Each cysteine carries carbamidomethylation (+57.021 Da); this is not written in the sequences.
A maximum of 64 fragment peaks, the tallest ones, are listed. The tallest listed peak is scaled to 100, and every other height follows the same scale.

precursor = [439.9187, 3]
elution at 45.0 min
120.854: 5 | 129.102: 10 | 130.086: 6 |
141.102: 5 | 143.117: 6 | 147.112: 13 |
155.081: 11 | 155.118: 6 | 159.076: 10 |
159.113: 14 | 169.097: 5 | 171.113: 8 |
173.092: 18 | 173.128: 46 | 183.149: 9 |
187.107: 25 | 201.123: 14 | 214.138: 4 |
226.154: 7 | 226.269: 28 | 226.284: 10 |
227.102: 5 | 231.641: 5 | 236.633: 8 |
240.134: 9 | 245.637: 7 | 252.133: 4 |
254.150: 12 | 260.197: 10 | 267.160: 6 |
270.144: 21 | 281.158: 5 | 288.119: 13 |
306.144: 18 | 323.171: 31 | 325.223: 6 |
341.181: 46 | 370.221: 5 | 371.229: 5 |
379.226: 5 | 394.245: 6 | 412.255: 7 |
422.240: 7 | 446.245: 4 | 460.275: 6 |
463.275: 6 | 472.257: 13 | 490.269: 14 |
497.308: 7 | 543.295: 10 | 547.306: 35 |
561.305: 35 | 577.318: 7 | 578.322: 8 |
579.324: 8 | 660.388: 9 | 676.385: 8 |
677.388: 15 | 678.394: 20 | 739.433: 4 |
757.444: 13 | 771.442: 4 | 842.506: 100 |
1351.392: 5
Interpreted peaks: y1 at 147.112, y2 at 260.197, y4 at 460.275, y5 at 547.306, y6 at 660.388, y7 at 757.444, y7++ at 379.226, b4 at 490.269, b4++ at 245.637, b5 at 561.305, b5++ at 281.158, b7 at 771.442, y1-H2O at 129.102, y1-NH3 at 130.086, y3-H2O at 371.229, y7-H2O at 739.433, y7-H2O++ at 370.221, b3-CH4SO at 325.223, b4-H2O at 472.257, b4-H2O++ at 236.633, b5-CH4SO at 497.308, b5-H2O at 543.295, b11-H2O++ at 577.318, int(TAP-H2O) at 252.133, int(TAP) at 270.144, int(SAE) at 288.119
Sequence: KLM(ox)TAPLSAELK
Posterior probability: 99%
Error: -2.4 ppm
Intensity explained: 33%
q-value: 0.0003
Protein match: Uncharacterized protein (CHLRE_01g040000v5, A8HMG7)

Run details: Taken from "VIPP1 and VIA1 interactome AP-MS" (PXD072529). The study's record names Synechocystis sp. PCC 6803 and Chlamydomonas reinhardtii. Digitonin lysis, anti-VIPP1 (Protein A Dynabeads) or anti-FLAG M2 immunoprecipitation, SDS-PAGE, in-gel reduction, alkylation and trypsin digestion; nano-LC C18 with Orbitrap Exploris 480 FAIMS DDA or Orbitrap Astral DIA. Recorded for this sample: extract: co-immunoprecipitation eluate, in-gel trypsin digest. Proteins were digested with trypsin. The method of fragmentation was HCD.